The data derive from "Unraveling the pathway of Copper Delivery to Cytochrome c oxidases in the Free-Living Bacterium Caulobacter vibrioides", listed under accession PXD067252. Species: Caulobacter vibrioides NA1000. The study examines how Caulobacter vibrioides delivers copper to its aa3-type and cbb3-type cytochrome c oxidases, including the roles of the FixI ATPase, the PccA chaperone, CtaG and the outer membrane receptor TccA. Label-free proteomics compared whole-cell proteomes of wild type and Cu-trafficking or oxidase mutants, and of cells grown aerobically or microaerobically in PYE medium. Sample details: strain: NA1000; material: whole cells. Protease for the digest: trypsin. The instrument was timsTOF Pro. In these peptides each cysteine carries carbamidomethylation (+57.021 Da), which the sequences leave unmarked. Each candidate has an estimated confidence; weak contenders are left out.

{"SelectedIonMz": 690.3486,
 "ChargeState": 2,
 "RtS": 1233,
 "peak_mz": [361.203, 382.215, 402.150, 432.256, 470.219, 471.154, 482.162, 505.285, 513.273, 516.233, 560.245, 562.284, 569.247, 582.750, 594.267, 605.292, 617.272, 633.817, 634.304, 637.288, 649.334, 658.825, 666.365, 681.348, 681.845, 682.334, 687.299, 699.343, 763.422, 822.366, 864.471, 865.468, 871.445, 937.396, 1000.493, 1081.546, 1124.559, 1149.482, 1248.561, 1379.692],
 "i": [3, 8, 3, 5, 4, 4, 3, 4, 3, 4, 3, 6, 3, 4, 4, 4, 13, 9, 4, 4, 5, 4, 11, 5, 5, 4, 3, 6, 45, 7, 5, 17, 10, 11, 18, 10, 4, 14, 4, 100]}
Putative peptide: LGESETPPHGLSR, 0.99
Modifications: none; Molecular formula: C58H94N18O21; Error: -1.0 ppm; Backbone bonds with an ion: 6 of 12; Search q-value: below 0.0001; Source protein: DUF2336 domain-containing protein (CCNA_02720, A0A0H3CBC6); Taxon: Caulobacter vibrioides; Observed mass: 1378.683 Da; Stretches of unproven order: E3-E5, P8-H9, G10-R13
Peak annotations:
  432.256 y4
  666.365 y6
  763.422 y7
  382.215 y7(2+)
  864.471 y8
  605.292 y11(2+)
  633.817 y12(2+)
  516.233 b5
  617.272 b6
  649.334 y6-17
  681.348 p-18(2+)
  681.845 p-17(2+)
  1379.692 p